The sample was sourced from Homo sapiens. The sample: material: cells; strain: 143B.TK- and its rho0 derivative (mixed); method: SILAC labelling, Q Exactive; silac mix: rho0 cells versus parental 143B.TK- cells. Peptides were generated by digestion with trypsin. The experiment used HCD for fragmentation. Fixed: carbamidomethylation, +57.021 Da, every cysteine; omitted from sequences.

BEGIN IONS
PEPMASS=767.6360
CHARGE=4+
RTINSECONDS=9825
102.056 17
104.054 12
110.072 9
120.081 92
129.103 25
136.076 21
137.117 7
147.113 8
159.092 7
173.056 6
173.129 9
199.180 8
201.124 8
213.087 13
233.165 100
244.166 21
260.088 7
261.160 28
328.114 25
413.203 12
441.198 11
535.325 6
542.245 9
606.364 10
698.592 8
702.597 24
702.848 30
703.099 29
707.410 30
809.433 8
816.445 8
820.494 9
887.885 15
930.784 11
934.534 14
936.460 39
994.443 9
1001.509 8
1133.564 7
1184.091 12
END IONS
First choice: FIPDDITFDDEPKDVASEVNLTAYKPK
ID confidence: high, 90%
Elemental formula: C139H211N31O47 | Calculated mass: 3066.5074 Da | Precursor mass error: +2.5 ppm | Protein: ESF1 homolog (ESF1, Q9H501) | Protein positions: 469-495 | Organism: Homo sapiens | Order not shown by the fragments: F1-I2, P3-I6, F8-V19, Y24-K25
Marked peaks: 147.113: y1, 244.166: y2, 535.325: y4, 606.364: y5, 707.410: y6, 820.494: y7, 934.534: y8, 1133.564: y20(2+), 1184.091: y21(2+), 936.460: y25(3+), 702.597: y25(4+), 261.160: b2, 129.103: y1-H2O, 233.165: a2, 213.087: internal PD, 328.114: internal PDD, 441.198: internal IPDD, 542.245: internal PDDIT, 102.056: imm E, 120.081: imm F, 136.076: imm Y, 702.848: y25(4+)+i, 703.099: y25(4+)+2i